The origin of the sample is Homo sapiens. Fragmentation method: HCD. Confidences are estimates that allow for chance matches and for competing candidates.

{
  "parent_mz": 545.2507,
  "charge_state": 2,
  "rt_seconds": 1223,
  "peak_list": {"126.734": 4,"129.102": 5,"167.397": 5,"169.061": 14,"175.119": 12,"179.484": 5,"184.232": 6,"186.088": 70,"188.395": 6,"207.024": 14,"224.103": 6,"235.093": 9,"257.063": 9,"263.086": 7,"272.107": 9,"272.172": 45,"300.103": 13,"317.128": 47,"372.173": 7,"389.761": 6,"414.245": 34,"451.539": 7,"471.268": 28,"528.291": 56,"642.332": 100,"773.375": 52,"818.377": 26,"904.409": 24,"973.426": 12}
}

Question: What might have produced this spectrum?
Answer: ANMMNGGPAAR
Reliability: secure
Other candidates: none

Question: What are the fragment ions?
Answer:
b2-NH3: 169.061
y1: 175.119
b2: 186.088
b3-NH3: 300.103
b3: 317.128
y4: 414.245
y5: 471.268
y6: 528.291
y7: 642.332
y8: 773.375
y9: 904.409

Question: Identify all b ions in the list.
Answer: b2 and b3.